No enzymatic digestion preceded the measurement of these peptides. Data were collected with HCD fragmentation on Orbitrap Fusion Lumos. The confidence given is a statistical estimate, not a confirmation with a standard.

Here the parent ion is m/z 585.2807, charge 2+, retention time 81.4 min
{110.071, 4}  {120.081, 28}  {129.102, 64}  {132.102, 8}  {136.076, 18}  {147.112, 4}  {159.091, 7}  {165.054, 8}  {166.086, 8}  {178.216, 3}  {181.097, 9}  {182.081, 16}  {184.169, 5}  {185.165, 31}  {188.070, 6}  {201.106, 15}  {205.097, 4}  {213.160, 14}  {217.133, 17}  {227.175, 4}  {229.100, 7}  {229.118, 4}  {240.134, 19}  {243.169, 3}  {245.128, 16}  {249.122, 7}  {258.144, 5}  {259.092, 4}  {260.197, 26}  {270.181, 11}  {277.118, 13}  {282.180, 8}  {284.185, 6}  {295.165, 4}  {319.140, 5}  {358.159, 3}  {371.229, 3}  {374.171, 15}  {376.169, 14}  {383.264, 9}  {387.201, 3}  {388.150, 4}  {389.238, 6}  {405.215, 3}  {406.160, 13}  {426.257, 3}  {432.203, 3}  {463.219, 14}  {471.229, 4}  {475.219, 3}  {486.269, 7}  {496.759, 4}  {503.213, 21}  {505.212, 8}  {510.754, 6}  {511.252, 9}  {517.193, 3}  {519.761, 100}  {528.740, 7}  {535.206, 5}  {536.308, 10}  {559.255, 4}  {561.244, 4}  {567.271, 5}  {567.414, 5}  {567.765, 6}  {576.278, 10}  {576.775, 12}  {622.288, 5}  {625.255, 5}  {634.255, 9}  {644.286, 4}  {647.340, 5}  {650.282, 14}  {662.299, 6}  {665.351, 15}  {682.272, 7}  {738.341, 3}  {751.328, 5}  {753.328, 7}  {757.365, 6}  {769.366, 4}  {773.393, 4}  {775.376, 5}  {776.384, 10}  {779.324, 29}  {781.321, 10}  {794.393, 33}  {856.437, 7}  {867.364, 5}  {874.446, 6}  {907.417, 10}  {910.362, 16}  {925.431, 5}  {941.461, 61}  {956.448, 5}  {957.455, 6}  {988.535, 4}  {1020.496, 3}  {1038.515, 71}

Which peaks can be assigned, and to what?
| m/z | ion |
|---|---|
| 120.081 | imm F |
| 132.102 | y1 |
| 201.106 | a2 |
| 217.133 | PF-CO internal |
| 229.100 | b2 |
| 240.134 | EK-H2O internal |
| 243.169 | y2-NH3 |
| 245.128 | PF internal |
| 249.122 | FE-CO internal |
| 258.144 | EK internal |
| 259.092 | EE internal |
| 260.197 | y2 |
| 277.118 | FE internal |
| 358.159 | b3-H2O |
| 371.229 | y3-H2O |
| 374.171 | PFE internal |
| 376.169 | b3 |
| 387.201 | FEK-H2O internal |
| 388.150 | FEE-H2O internal |
| 389.238 | y3 |
| 405.215 | FEK internal |
| 406.160 | FEE internal |
| 503.213 | PFEE internal |
| 505.212 | b4 |
| 510.754 | y8-H2O 2+ |
| 511.252 | y8-NH3 2+ |
| 519.761 | y8 2+ |
| 535.206 | EEFE internal |
| 536.308 | y4 |
| 576.278 | precursor-H2O 2+ |
| 576.775 | precursor-H2O 2+ 13C |
| 634.255 | b5 |
| 647.340 | y5-H2O |
| 650.282 | PFEEF internal |
| 665.351 | y5 |
| 753.328 | a6 |
| 776.384 | y6-H2O |
| 779.324 | PFEEFE internal |
| 781.321 | b6 |
| 794.393 | y6 |
| 910.362 | b7 |
| 941.461 | y7 |
| 1020.496 | y8-H2O |
| 1038.515 | y8 |

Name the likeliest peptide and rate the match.
MPFEEFEKL
P(correct): 99%
Alternative assignments: none in contention

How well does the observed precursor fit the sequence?
Calc. m/z 585.2810, error -0.5 ppm.

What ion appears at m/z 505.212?
m/z: 505.212 | Ion: b4 | Description: the first 4 residues (MPFE), charge 1+